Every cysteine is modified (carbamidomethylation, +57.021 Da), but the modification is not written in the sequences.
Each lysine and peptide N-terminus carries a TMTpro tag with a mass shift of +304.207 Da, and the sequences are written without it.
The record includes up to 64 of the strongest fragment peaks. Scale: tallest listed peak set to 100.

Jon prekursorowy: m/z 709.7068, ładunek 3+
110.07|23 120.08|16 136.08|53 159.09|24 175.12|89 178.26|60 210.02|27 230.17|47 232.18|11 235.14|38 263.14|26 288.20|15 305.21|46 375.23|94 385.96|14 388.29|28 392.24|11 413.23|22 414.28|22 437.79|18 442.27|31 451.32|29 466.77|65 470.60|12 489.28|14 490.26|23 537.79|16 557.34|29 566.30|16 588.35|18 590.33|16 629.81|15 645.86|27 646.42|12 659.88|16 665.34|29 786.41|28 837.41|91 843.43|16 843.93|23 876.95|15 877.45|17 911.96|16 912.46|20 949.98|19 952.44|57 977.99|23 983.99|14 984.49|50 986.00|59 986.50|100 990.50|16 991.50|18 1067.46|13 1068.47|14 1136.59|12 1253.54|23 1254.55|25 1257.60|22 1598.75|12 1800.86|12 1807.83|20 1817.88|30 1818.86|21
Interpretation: HKWN(+0.98)DFAEDSLR (secure, 99%)
Modifications: deamidation on N4
Calculated mass: 2126.1042 Da
Precursor error: -2.6 ppm
Share of listed intensity explained: 40%
Order not shown by the fragments: F6-E8
Labelled peaks:
110.07 Imm-H
120.08 Imm-F
159.09 Imm-W
175.12 y1
288.20 y2
305.21 tag ion
375.23 y3
414.28 a1
437.79 b2(2+)
442.27 b1
490.26 y4
588.35 b4(2+)
645.86 b5(2+)
837.41 y7
843.43 y11(2+)
843.93 y11(2+) M+1
876.95 b9(2+)
877.45 b9(2+) M+1
952.44 y8
1067.46 y9
1068.47 y9 M+1
1253.54 y10
1254.55 y10 M+1

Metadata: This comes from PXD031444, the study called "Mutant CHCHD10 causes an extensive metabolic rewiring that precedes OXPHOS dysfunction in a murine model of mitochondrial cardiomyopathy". organism=Mus musculus. The digestion used trypsin. Spectra were recorded on Orbitrap Fusion Lumos using HCD fragmentation.